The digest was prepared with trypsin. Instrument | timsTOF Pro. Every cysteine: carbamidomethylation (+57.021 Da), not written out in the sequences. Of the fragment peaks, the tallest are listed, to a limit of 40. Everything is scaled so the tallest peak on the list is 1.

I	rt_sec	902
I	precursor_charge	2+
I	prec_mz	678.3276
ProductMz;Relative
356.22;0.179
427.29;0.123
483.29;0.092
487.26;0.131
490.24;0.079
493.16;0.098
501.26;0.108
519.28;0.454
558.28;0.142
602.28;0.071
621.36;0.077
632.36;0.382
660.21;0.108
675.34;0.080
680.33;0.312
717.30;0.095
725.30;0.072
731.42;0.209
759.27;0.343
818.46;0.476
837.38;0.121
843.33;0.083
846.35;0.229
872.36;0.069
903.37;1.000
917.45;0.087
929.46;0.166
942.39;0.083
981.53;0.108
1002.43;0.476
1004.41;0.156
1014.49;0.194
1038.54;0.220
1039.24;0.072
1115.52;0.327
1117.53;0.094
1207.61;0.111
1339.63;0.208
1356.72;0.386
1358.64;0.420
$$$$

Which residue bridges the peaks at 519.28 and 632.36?
With a residue mass of 113.08, leucine or isoleucine (L/I) matches the gap of 113.08.

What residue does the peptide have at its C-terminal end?
The residue is lysine (K).

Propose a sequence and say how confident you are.
MGEGYSVIPSSTK 0.99

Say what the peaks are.
501.26  y5-H2O
519.28  y5
632.36  y6
731.42  y7
818.46  y8
837.38  b8
981.53  y9
1038.54  y10